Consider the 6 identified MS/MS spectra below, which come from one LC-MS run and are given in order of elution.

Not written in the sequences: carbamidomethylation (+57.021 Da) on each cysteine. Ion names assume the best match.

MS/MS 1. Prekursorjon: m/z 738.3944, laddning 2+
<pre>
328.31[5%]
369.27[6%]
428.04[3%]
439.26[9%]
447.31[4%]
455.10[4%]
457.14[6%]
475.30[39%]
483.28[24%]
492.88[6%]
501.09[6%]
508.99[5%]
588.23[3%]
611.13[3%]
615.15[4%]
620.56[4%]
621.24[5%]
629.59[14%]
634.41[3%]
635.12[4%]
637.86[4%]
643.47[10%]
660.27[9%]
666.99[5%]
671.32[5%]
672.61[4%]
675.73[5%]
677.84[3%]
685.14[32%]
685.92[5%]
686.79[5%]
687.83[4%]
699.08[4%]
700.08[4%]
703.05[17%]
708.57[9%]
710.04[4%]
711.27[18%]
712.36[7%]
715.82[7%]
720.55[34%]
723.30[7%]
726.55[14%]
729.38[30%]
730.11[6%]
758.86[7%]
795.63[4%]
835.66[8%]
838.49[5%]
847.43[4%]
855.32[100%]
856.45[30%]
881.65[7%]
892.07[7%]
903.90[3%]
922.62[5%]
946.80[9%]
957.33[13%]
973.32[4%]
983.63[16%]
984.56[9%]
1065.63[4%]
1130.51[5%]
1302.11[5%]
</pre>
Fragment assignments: {"y3": 369.27, "b6-H2O": 475.30, "y5": 483.28, "b7": 621.24, "y12(2+)": 637.86, "y14(2+)": 710.04, "precursor-H2O(2+)": 729.38, "y8-NH3": 838.49, "b9-H2O": 847.43, "y8": 855.32, "y8 M+1": 856.45, "y9": 983.63, "y9 M+1": 984.56, "y10": 1130.51}
Match: GSGSGFKPFKGGPPR [confident]
Calculated mass: 1474.7681 Da; Precursor mass error: +4.2 ppm; Protein match: SAFB-like transcription modulator (SLTM, Q9NWH9)

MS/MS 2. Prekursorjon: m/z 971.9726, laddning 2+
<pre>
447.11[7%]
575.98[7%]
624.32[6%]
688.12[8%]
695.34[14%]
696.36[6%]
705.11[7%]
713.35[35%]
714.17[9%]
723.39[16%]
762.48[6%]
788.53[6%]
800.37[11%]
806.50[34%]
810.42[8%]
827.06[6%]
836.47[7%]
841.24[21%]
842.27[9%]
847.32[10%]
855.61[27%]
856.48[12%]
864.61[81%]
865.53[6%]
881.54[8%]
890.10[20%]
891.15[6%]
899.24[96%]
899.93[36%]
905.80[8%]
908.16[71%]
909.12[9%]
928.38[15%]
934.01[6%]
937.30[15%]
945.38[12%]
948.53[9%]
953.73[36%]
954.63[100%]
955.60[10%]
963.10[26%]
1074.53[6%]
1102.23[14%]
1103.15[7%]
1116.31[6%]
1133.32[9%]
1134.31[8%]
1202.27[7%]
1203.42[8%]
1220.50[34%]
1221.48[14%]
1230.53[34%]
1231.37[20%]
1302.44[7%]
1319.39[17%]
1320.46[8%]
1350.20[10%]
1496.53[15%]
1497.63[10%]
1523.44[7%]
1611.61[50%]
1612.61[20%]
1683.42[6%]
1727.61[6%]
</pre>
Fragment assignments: {"y4": 447.11, "y5": 575.98, "b6": 624.32, "a7 or y6-H2O": 695.34, "b7-H2O": 705.11, "y6": 713.35, "y6 M+1": 714.17, "b7": 723.39, "y13(2+)": 762.48, "b14(2+)": 806.50, "b8": 810.42, "y7": 841.24, "y7 M+1": 842.27, "y15(2+)": 864.61, "b16(2+)": 899.24, "y16(2+)": 928.38, "a9": 945.38, "precursor-H2O(2+)": 963.10, "a10": 1074.53, "b10": 1102.23, "b10 M+1": 1103.15, "y9-NH3": 1116.31, "y9": 1133.32, "y9 M+1": 1134.31, "y10-H2O": 1202.27, "y10-NH3": 1203.42, "y10": 1220.50, "y10 M+1": 1221.48, "b11": 1230.53, "b11 M+1": 1231.37, "y11-NH3": 1302.44, "y11": 1319.39, "y11 M+1": 1320.46, "b13": 1496.53, "b13 M+1": 1497.63, "y13": 1523.44, "b14": 1611.61, "b14 M+1": 1612.61, "y15": 1727.61}
Match: SKGFGFVSYEKHEDANK [confident]
Calculated mass: 1941.9221 Da; Precursor mass error: +4.4 ppm; Protein match: Polyadenylate-binding protein 4 (PABPC4, Q13310)

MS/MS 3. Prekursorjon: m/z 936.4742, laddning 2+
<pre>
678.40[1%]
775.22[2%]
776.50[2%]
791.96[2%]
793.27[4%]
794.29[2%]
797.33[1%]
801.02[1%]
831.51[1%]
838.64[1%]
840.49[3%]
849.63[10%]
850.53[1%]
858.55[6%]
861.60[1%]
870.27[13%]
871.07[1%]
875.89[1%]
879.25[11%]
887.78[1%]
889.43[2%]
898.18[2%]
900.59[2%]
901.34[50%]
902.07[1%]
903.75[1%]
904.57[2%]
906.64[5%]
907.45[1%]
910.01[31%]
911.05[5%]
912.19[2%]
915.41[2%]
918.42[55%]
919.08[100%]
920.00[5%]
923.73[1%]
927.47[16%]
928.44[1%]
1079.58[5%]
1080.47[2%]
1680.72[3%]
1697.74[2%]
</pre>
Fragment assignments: {"b6": 793.27, "b6 M+1": 794.29, "b14-H2O(2+)": 840.49, "b14(2+) or y7-NH3": 849.63, "y14-H2O(2+) or y14-NH3(2+)": 870.27, "y14(2+)": 879.25, "y8-NH3": 906.64, "y8-NH3 M+1": 907.45, "precursor-H2O(2+)": 927.47, "y9": 1079.58, "y9 M+1": 1080.47, "b14-NH3": 1680.72}
Match: DRENYDRGYSSLLKR [fairly confident]
Calculated mass: 1870.9286 Da; Precursor mass error: +2.8 ppm; Protein match: Probable ATP-dependent RNA helicase DDX5 (DDX5, P17844)

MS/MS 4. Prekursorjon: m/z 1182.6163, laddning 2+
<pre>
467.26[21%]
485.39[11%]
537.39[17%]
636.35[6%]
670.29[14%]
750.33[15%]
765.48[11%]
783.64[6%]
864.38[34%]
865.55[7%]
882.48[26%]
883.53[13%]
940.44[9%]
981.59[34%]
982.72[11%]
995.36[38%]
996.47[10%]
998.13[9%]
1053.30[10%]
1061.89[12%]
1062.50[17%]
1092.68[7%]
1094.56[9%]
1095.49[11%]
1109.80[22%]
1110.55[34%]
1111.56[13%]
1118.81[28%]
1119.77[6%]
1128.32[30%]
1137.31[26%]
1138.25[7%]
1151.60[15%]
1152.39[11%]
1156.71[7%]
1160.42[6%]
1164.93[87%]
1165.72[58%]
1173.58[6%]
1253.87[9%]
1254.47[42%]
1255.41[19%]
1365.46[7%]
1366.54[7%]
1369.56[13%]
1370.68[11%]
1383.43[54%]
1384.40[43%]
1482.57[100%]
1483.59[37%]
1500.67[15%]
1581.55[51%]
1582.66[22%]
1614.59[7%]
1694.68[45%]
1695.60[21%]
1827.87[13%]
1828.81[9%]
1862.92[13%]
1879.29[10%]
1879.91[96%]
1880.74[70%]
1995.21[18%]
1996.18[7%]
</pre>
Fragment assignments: {"b4-H2O": 467.26, "b4": 485.39, "y4": 537.39, "y5": 636.35, "b6": 670.29, "y6": 750.33, "b7-H2O": 765.48, "b7": 783.64, "y7": 864.38, "b8": 882.48, "b8 M+1": 883.53, "y16(2+)": 940.44, "b9": 981.59, "b9 M+1": 982.72, "y8": 995.36, "y8 M+1": 996.47, "y17(2+)": 998.13, "y18(2+)": 1062.50, "b10-H2O": 1092.68, "y9": 1094.56, "b19(2+)": 1095.49, "b10": 1110.55, "b10 M+1": 1111.56, "y19(2+)": 1118.81, "precursor-H2O(2+)": 1173.58, "y10": 1254.47, "y10 M+1": 1255.41, "y11-H2O": 1365.46, "b12": 1369.56, "b12 M+1": 1370.68, "y11": 1383.43, "y11 M+1": 1384.40, "y12": 1482.57, "y12 M+1": 1483.59, "b13": 1500.67, "y13": 1581.55, "y13 M+1": 1582.66, "b14": 1614.59, "y14": 1694.68, "y14 M+1": 1695.60, "b16": 1827.87, "b16 M+1": 1828.81, "y16-NH3": 1862.92, "y16": 1879.91, "y16 M+1": 1880.74}
Match: KLKDGKLVVECVMNNVTCTR [confident]
Calculated mass: 2363.2123 Da; Precursor mass error: +2.4 ppm; Protein match: Fatty acid-binding protein 5 (FABP5, Q01469)

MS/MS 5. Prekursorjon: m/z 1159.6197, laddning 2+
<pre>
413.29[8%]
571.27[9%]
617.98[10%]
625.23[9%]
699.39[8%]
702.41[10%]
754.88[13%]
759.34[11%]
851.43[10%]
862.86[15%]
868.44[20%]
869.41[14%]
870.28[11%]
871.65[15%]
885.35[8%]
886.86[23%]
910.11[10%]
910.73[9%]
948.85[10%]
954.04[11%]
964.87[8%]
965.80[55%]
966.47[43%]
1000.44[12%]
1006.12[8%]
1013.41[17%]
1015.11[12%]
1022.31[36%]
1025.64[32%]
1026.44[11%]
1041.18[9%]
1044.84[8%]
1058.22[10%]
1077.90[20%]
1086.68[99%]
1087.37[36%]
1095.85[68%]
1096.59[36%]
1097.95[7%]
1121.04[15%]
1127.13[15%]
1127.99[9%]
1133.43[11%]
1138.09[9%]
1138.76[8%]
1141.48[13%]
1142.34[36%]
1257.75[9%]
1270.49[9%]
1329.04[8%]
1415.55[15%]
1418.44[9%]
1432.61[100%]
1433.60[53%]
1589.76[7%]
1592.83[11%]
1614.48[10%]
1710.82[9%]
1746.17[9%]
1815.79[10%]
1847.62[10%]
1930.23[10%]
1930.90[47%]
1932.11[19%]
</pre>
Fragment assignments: {"b4": 413.29, "a5": 571.27, "a6": 699.39, "b17(2+)": 966.47, "b9": 1025.64, "b19(2+)": 1086.68, "b12-NH3": 1415.55, "b12": 1432.61, "b12 M+1": 1433.60, "b16": 1815.79, "b17": 1930.90}
Match: RAQGWQGLKEYDQALADLKK [fairly confident]
Calculated mass: 2317.2179 Da; Precursor mass error: +3.0 ppm; Protein match: Peptidyl-prolyl cis-trans isomerase D (PPID, Q08752)

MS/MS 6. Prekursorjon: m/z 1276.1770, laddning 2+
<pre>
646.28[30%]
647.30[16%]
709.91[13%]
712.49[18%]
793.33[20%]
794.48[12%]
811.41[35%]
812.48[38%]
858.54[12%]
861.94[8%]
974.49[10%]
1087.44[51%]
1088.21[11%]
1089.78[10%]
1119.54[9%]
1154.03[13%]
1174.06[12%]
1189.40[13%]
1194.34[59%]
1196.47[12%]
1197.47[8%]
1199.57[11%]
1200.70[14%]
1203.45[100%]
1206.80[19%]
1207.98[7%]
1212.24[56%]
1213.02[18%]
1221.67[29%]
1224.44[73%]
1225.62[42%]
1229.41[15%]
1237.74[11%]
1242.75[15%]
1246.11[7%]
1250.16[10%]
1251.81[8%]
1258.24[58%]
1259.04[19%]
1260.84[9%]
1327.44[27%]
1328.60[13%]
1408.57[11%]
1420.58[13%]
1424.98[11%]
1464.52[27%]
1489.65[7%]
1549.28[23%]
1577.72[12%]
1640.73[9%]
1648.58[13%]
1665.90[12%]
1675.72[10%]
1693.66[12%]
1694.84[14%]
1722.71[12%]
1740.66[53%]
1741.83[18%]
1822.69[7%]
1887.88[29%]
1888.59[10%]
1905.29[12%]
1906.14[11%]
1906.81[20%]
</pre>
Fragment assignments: {"y6": 646.28, "y6 M+1": 647.30, "b7-H2O": 793.33, "b7-H2O M+1": 794.48, "b7": 811.41, "y8": 858.54, "b8": 974.49, "b9": 1087.44, "a10": 1196.47, "b21(2+)": 1203.45, "b10": 1224.44, "b10 M+1": 1225.62, "y12": 1327.44, "y12 M+1": 1328.60, "b12": 1420.58, "y13": 1464.52, "y14": 1577.72, "b14-H2O": 1675.72, "b14": 1693.66, "b14 M+1": 1694.84, "y15-H2O": 1722.71, "y15": 1740.66, "y15 M+1": 1741.83, "b16-H2O": 1887.88}
Match: RPIELSDYIHPVCLPDKQTAAK [fairly confident]
Calculated mass: 2550.3264 Da; Precursor mass error: +5.1 ppm; Protein match: Prothrombin (F2, P00735)

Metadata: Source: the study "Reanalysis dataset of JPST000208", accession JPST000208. The analysed material came from Homo sapiens. Recorded for this sample: material: cultured cells; health: colorectal cancer; mixed cell lines: SW480 (non-metastatic) and SW620 (metastatic). The proteins were cleaved with trypsin. The experiment used LTQ Orbitrap Velos as its mass spectrometer. Fragment tolerance: 0.5 m/z.